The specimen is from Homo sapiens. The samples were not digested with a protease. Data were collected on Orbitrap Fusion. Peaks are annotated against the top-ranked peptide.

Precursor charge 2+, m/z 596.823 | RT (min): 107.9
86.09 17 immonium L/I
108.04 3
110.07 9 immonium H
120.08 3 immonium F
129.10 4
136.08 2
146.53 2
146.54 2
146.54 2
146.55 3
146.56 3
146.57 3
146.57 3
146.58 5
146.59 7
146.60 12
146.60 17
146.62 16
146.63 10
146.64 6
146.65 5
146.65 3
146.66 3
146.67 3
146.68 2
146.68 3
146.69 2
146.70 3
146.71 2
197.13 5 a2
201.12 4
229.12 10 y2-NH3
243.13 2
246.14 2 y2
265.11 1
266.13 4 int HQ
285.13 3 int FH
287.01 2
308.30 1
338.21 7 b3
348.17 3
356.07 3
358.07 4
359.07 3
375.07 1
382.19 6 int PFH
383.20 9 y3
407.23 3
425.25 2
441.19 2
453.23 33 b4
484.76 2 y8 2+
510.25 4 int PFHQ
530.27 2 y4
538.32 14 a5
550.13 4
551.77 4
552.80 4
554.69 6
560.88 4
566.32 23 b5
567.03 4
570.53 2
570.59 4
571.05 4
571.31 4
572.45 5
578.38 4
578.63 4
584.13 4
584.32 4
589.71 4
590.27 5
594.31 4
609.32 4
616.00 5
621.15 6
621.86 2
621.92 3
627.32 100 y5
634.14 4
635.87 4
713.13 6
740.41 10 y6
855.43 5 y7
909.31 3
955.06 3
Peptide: (pyro)-QILDIPFHQV
Confidence in the match: 99%
Modified residues: cyclisation to pyroglutamate on the N-terminus; Bond coverage: 7 of 9; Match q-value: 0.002; Protein: Mitochondrial tRNA-specific 2-thiouridylase 1 (TRMU, O75648); Position in protein: 62-71; Protein's organism: Homo sapiens; Measured neutral mass: 1191.631 Da; Order taken from the database: Q1-I2, Q9-V10